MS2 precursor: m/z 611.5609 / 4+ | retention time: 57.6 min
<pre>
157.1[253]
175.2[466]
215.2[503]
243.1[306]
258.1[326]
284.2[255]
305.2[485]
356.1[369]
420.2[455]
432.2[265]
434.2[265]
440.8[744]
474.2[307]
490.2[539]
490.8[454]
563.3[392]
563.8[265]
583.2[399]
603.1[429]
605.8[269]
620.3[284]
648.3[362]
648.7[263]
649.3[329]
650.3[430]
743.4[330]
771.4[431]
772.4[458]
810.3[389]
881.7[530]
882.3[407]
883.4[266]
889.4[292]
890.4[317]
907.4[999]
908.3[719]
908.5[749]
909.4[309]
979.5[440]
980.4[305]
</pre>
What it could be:
#1 KIRFPEHC[Carbamidomethyl]GIGIKPC[Carbamidomethyl]SEEGTK [0.99]
Monoisotopic mass: 2442.2148 Da
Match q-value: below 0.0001
Protein: Isocitrate dehydrogenase [NADP] (icd, P08200)
Location: 187-207
Precursor neutral mass: 2442.214 Da
Residues whose order the peaks leave open: I2-E6, H7-I10, I12-K13, G19-K21
Fragment matches: y3 (305.2); y4 (434.2); y5 (563.3); y6 (650.3); y7 (810.3); y8 (907.4); y11(2+) (603.1); y20(3+) (772.4); b6 (771.4); b10(2+) (620.3); b11(2+) (648.3); y8-18 (889.4); y8 M+1 (908.3)

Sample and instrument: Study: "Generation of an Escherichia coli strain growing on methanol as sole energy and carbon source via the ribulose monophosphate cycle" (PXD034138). The sample was obtained from Escherichia coli. Conditions of this sample: material: cells. Digestion of the proteins employed trypsin. MS instrument: Orbitrap Fusion Lumos. The fragment scans are low resolution (about ±0.5 m/z).